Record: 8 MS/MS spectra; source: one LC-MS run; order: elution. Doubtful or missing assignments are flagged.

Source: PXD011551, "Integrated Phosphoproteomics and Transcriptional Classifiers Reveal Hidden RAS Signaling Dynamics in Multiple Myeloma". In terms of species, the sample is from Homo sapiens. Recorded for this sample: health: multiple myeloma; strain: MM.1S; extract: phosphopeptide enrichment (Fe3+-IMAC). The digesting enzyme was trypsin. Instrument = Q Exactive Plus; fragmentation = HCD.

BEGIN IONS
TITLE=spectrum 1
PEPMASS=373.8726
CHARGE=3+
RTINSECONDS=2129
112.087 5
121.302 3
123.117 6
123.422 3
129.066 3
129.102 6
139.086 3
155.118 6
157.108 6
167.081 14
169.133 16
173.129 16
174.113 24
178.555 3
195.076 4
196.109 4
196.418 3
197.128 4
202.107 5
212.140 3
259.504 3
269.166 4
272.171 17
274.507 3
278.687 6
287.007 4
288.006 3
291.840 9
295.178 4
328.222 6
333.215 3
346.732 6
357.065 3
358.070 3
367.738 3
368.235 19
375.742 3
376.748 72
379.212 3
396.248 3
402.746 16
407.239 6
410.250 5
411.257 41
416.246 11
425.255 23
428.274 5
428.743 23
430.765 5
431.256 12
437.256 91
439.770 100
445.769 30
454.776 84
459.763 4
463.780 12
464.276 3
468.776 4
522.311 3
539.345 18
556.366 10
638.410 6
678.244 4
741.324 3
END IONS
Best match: LSS[Phospho]PVKRPR - very strong, 98%
Fragment ions:
- y2+, 272.171
- y3+, 428.274
- y4+, 556.366
- y4++, 278.687
- y5++, 328.222
- y6++, 376.748
- y1-H2O+, 157.108
- y4-NH3+, 539.345
- y5-NH3+, 638.410
- y6-NH3++, 368.235
- y7-H3PO4++, 411.257
- y8-H3PO4++, 454.776
- a2+, 173.129
- immonium R-NH3, 112.087

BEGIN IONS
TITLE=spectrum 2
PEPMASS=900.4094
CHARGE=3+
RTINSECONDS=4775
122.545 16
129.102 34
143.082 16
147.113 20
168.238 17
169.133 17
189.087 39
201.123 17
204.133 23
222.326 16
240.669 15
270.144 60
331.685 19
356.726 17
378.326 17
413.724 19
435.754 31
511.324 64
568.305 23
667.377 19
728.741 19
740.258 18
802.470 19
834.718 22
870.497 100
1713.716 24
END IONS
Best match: STVTGERQS[Phospho]GDGQESTEPVENKVGK - very weak, 25%; STVTGERQSGDGQES[Phospho]TEPVENKVGK - very weak, 20%; STVT[Phospho]GERQSGDGQESTEPVENKVGK - very weak, 5%; STVTGERQSGDGQEST[Phospho]EPVENKVGK - very weak, 5%
Positional isomers that this scan does not fully resolve.
Fragment ions, assuming the first:
- y1+, 147.113
- y2+, 204.133
- y8+, 870.497
- y8++, 435.754
- b2+, 189.087
- y1-H2O+, 129.102
- b3-H2O+, 270.144
- internal PVENK, 568.305
- internal PVENKV, 667.377

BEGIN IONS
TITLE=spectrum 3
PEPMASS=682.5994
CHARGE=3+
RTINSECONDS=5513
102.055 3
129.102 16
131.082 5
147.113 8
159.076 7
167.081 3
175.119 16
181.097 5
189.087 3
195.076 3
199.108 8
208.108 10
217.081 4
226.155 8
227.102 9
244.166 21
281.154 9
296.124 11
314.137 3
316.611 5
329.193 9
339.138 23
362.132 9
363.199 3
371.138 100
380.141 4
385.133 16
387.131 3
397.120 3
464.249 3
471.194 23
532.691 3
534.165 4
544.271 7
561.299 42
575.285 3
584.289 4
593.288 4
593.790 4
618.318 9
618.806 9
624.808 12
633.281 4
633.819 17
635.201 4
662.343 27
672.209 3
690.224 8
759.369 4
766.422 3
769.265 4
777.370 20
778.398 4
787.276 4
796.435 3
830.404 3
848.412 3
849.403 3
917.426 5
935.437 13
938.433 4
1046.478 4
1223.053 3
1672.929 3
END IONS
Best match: M[Oxidation]PC[Carbamidomethyl]ESS[Phospho]PPESADTPTSTR - moderate, 80%; M[Oxidation]PC[Carbamidomethyl]ES[Phospho]SPPESADTPTSTR - very weak, 15%
Positional isomers that this scan does not fully resolve.
Fragment ions, assuming the first:
- y1+, 175.119
- y3+, 363.199
- y4+, 464.249
- y5+, 561.299
- y5++, 281.154
- y6+, 662.343
- y7+, 777.370
- y8+, 848.412
- y9+, 935.437
- b4+, 534.165
- y5-NH3+, 544.271
- y7-H2O+, 759.369
- y8-H2O+, 830.404
- y9-H2O+, 917.426
- y10-H2O+, 1046.478
- b2-CH4SO+, 181.097
- b6-H3PO4+, 690.224
- b7-H3PO4+, 787.276
- internal PES-H2O, 296.124
- internal PES, 314.137
- internal PC[Carbamidomethyl]E, 387.131
- immonium E, 102.055

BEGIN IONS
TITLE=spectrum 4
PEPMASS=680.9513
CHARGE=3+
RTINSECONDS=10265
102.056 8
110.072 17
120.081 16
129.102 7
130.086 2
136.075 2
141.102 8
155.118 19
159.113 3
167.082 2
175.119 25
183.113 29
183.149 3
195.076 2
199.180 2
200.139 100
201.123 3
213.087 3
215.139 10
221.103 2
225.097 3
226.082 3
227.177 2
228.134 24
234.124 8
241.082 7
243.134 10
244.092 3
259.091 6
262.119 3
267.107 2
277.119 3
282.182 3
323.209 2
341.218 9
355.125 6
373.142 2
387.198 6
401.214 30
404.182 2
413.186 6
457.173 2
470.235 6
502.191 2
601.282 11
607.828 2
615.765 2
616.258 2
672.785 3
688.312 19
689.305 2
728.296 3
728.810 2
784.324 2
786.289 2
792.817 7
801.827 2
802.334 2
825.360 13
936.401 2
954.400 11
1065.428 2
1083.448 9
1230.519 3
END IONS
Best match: NLLEENFEEHSMS[Phospho]PER - very strong, 99%
Fragment ions:
- y1+, 175.119
- y3+, 401.214
- y6+, 786.289
- b2+, 228.134
- b3+, 341.218
- y4-H3PO4+, 470.235
- y5-H3PO4+, 601.282
- y6-H3PO4+, 688.312
- y7-H3PO4+, 825.360
- y7-H3PO4++, 413.186
- y9-H3PO4+, 1083.448
- y10-H3PO4+, 1230.519
- y10-H3PO4++, 615.765
- y11-H3PO4++, 672.785
- y13-H3PO4++, 801.827
- b3-H2O+, 323.209
- b12-NH3++, 728.810
- a2+, 200.139
- internal LL-CO, 199.180
- internal LE-CO, 215.139
- internal HS, 225.097
- internal EN-H2O, 226.082
- internal LL, 227.177
- internal NF-CO, 234.124
- internal EE-H2O, 241.082
- internal LE, 243.134
- internal EN, 244.092
- internal EE, 259.091
- internal NF, 262.119
- internal EH, 267.107
- internal FE, 277.119
- immonium E, 102.056
- immonium H, 110.072
- immonium F, 120.081
- y13-H3PO4++ 13C, 802.334

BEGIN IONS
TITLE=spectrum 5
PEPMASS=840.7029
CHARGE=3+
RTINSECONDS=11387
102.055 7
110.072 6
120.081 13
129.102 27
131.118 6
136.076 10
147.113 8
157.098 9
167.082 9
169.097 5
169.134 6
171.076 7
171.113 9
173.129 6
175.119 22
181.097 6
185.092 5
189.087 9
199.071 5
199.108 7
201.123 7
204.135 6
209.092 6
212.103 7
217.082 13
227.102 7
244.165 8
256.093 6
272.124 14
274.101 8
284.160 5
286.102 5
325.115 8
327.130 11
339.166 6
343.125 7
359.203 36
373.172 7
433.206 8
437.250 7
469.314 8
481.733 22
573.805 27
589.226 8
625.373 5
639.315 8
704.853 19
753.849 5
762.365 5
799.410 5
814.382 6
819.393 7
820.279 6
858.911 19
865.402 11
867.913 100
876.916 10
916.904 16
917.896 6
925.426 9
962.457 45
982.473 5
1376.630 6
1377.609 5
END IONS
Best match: VGDTSLDPNDFDFTVTGRGS[Phospho]PSR - strong, 85%; VGDTSLDPNDFDFTVT[Phospho]GRGSPSR - very weak, 5%
Positional isomers that this scan does not fully resolve.
Fragment ions, assuming the first:
- y1+, 175.119
- y3+, 359.203
- y13++, 753.849
- y16++, 916.904
- b2+, 157.098
- b3+, 272.124
- b4+, 373.172
- y8-H3PO4+, 799.410
- y11-H3PO4++, 573.805
- y13-H3PO4++, 704.853
- y14-H3PO4++, 762.365
- y15-H3PO4++, 819.393
- y16-H3PO4++, 867.913
- y17-H3PO4++, 925.426
- a2+, 129.102
- internal PS-H2O, 167.082
- internal TS-H2O, 171.076
- internal SL-CO, 173.129
- internal PS, 185.092
- internal TS, 189.087
- internal DT-H2O, 199.071
- internal SL, 201.123
- internal PN, 212.103
- internal DT, 217.082
- internal GDT-H2O, 256.093
- internal GDT, 274.101
- internal DPN, 327.130
- internal PNDFD, 589.226
- immonium F, 120.081

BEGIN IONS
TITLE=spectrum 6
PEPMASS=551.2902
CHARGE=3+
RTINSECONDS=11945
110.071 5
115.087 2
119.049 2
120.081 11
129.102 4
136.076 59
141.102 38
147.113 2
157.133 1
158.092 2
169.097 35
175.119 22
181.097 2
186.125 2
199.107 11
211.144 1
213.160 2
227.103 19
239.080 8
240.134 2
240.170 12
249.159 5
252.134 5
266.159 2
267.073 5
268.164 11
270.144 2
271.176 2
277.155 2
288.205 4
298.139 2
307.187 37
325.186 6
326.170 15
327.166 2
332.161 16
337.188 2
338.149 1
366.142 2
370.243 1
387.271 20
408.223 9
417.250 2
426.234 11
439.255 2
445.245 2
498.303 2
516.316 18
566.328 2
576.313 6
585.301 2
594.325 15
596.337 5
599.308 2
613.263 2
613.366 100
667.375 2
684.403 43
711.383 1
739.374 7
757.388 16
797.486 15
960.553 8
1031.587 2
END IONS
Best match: S[Phospho]VVGTPAYLAPEVLR - strong, 90%
Fragment ions:
- y1+, 175.119
- y2+, 288.205
- y3+, 387.271
- y4+, 516.316
- y5+, 613.366
- y5++, 307.187
- y6+, 684.403
- y7+, 797.486
- y8+, 960.553
- y9+, 1031.587
- b2+, 267.073
- b3+, 366.142
- y1-NH3+, 158.092
- y2-NH3+, 271.176
- y3-NH3+, 370.243
- y4-H2O+, 498.303
- y5-NH3+, 596.337
- y6-NH3+, 667.375
- b2-H3PO4+, 169.097
- b3-H3PO4+, 268.164
- b4-H3PO4+, 325.186
- b5-H3PO4+, 426.234
- b7-H3PO4+, 594.325
- b8-H3PO4+, 757.388
- a2+, 239.080
- a3+, 338.149
- internal TP-H2O, 181.097
- internal TP, 199.107
- internal VL, 213.160
- internal PE, 227.103
- internal YL-CO, 249.159
- internal TPA-H2O, 252.134
- internal TPA, 270.144
- internal YL, 277.155
- internal APE, 298.139
- internal PEV, 326.170
- internal GTPA, 327.166
- internal PAY, 332.161
- internal PEVL, 439.255
- internal PAYL, 445.245
- immonium Y, 136.076

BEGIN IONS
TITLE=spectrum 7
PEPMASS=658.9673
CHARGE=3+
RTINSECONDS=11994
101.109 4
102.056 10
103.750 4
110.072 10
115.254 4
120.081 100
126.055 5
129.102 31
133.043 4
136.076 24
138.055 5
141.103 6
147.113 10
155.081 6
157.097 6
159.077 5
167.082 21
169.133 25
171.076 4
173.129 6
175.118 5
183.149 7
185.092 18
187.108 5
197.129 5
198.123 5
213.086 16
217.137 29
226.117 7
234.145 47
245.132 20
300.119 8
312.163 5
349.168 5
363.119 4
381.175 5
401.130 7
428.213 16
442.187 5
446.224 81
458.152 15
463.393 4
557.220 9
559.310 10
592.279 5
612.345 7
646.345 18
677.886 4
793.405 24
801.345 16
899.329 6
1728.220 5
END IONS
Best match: IMVGS[Phospho]TDDPSVFSLPDSK - weak, 60%; IMVGST[Phospho]DDPSVFSLPDSK - very weak, 30%; IMVGSTDDPS[Phospho]VFSLPDSK - very weak, 10%
Positional isomers that this scan does not fully resolve.
Fragment ions, assuming the first:
- y1+, 147.113
- y2+, 234.145
- y3+, 349.168
- y4+, 446.224
- y5+, 559.310
- y6+, 646.345
- y7+, 793.405
- b2+, 245.132
- b8+, 899.329
- y1-H2O+, 129.102
- y4-H2O+, 428.213
- b8-H3PO4+, 801.345
- a2+, 217.137
- internal VG, 157.097
- internal PS-H2O, 167.082
- internal PS, 185.092
- internal SV, 187.108
- internal DP, 213.086
- internal DPS, 300.119
- immonium F, 120.081

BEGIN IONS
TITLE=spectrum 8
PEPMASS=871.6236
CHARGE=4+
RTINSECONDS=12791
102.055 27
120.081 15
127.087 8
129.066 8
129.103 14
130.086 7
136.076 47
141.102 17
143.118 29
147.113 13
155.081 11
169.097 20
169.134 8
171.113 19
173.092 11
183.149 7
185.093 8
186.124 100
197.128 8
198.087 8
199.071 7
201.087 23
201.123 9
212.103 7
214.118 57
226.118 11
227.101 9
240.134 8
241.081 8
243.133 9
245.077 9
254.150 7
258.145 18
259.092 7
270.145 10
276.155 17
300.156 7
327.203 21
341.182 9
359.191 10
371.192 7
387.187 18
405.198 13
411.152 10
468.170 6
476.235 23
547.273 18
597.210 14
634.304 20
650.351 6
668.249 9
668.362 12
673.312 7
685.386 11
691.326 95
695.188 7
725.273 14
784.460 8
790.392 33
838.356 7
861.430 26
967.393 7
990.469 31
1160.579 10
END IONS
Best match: NVLSSLAVYAEDS[Phospho]EPES[Phospho]DGEAGIEAVGSAAEEK - weak, 55%; NVLSSLAVY[Phospho]AEDS[Phospho]EPESDGEAGIEAVGSAAEEK - very weak, 20%; NVLSSLAVY[Phospho]AEDSEPES[Phospho]DGEAGIEAVGSAAEEK - very weak, 10%
Positional isomers that this scan does not fully resolve.
Fragment ions, assuming the first:
- y1+, 147.113
- y2+, 276.155
- y3+, 405.198
- y4+, 476.235
- y5+, 547.273
- y6+, 634.304
- y7+, 691.326
- y8+, 790.392
- y9+, 861.430
- y10+, 990.469
- y12+, 1160.579
- b2+, 214.118
- b3+, 327.203
- b7+, 685.386
- b8+, 784.460
- y1-H2O+, 129.103
- y1-NH3+, 130.086
- y2-H2O+, 258.145
- y3-H2O+, 387.187
- y7-H2O+, 673.312
- b7-NH3+, 668.362
- a2+, 186.124
- internal AG, 129.066
- internal AV-CO, 143.118
- internal AV, 171.113
- internal AE-CO, 173.092
- internal AE, 201.087
- internal LS, 201.123
- internal EP, 227.101
- internal EE-H2O, 241.081
- internal IE, 243.133
- internal ED, 245.077
- internal EE, 259.092
- internal GIE, 300.156
- internal SSLA, 359.191
- internal EAGI, 371.192
- internal PES[Phospho]DGE, 695.188
- immonium E, 102.055
- immonium Y, 136.076